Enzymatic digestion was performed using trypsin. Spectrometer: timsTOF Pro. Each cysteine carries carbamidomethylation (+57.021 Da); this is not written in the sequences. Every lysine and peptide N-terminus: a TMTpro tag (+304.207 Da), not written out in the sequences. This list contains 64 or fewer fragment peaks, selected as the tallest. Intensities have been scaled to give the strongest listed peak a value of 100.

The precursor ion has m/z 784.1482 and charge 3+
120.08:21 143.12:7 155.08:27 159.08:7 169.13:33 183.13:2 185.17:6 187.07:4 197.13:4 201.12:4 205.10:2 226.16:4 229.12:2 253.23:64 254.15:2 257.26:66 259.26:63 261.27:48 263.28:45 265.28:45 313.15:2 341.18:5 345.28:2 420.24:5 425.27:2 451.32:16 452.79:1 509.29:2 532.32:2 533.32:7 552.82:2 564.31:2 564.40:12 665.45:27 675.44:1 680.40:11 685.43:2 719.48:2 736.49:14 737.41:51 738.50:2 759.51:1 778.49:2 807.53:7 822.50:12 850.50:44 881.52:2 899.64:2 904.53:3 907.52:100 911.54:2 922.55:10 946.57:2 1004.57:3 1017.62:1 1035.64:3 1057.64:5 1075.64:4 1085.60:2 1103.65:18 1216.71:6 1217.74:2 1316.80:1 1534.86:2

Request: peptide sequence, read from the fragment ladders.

The precursor, m/z 784.1482 with charge state 3+, has neutral mass 2349.423 Da.

Starting from water plus a proton (19.018), the y series reads from the C-terminus:
y1 451.32: +432.30 = K(+304.21)
y2 564.40: +113.08 = L/I
y3 665.45: +101.05 = T
y4 736.49: +71.04 = A
y5 807.53: +71.04 = A
y6 922.55: +115.02 = D
y7 1035.64: +113.09 = L/I
What is left from the last y ion to MH+: 1314.79 = unidentified residues

With a proton (1.007) as the starting point, the b ladder from the N-terminus reads:
b1 420.24: +419.23 = D with the terminal +304.21
b2 533.32: +113.08 = L/I
b3 680.40: +147.08 = F
b4 737.41: +57.01 = G
b5 850.50: +113.09 = L/I
b6 907.52: +57.02 = G
b7 1004.57: +97.05 = P
b8 1103.65: +99.08 = V
b9 1216.71: +113.06 = L/I

Given the precursor mass, the b ion at 1216.71 and the y ion at 1035.64 break bonds that are 99.09 apart: V

The matched peptide reads DIFGLGPVLVLDAATLK and has a calculated mass of 2349.417 Da. The masses do not tell L from I, so that choice is not read from the ladders.

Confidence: 0.99
Peak identities: 451.32 (y1); 564.40 (y2); 665.45 (y3); 736.49 (y4); 807.53 (y5); 922.55 (y6); 1035.64 (y7); 420.24 (b1); 533.32 (b2); 680.40 (b3); 737.41 (b4); 850.50 (b5); 907.52 (b6); 1004.57 (b7); 1103.65 (b8); 1216.71 (b9); 904.53 (y6-H2O); 1017.62 (y7-H2O); 822.50 (a5); 1075.64 (a8); 155.08 (int. GP); 169.13 (int. PV-CO); 187.07 (int. DA); 197.13 (int. PV); 205.10 (int. FG); 229.12 (int. LD); 254.15 (int. GPV); 120.08 (imm(F))